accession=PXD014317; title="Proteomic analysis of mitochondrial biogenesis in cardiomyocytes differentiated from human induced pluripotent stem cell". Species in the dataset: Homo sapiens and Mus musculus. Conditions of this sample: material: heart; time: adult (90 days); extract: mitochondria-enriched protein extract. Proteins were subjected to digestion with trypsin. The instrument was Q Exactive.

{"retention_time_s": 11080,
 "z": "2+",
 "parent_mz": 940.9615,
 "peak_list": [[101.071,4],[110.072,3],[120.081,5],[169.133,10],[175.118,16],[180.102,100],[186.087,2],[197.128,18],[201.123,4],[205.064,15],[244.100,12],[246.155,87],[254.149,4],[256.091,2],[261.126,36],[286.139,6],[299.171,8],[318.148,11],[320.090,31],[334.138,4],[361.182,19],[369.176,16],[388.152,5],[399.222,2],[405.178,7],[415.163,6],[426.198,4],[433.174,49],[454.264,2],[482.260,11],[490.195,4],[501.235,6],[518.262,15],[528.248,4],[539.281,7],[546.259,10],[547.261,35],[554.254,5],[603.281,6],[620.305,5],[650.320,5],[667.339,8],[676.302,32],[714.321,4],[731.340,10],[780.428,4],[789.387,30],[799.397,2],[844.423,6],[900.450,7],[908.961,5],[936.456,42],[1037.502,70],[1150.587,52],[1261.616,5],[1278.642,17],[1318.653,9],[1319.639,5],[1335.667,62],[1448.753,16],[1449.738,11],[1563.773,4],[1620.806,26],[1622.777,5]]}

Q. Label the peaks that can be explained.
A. 175.118: y1; 246.155: y2; 361.182: y3; 547.261: y4; 676.302: y5; 789.387: y6; 936.456: y7; 1037.502: y8; 1150.587: y9; 1278.642: y10; 1335.667: y11; 1448.753: y12; 1563.773: y13; 1620.806: y14; 261.126: b2; 318.148: b3; 433.174: b4; 546.259: b5; 603.281: b6; 731.340: b7; 844.423: b8; 1261.616: y10-NH3; 197.128: b2-CH4SO; 254.149: b3-CH4SO; 369.176: b4-CH4SO; 415.163: b4-H2O; 482.260: b5-CH4SO; 528.248: b5-H2O; 539.281: b6-CH4SO; 667.339: b7-CH4SO; 780.428: b8-CH4SO; 405.178: a4; 518.262: a5; 908.961: parent-CH4SO 2+; 186.087: internal GQ; 205.064: internal M[Oxidation]G; 286.139: internal GDL; 299.171: internal LGQ; 320.090: internal M[Oxidation]GD; 101.071: Q immonium; 120.081: F immonium

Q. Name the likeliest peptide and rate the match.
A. LM[Oxidation]GDLGQLTFLEWDAR
P(correct): 99%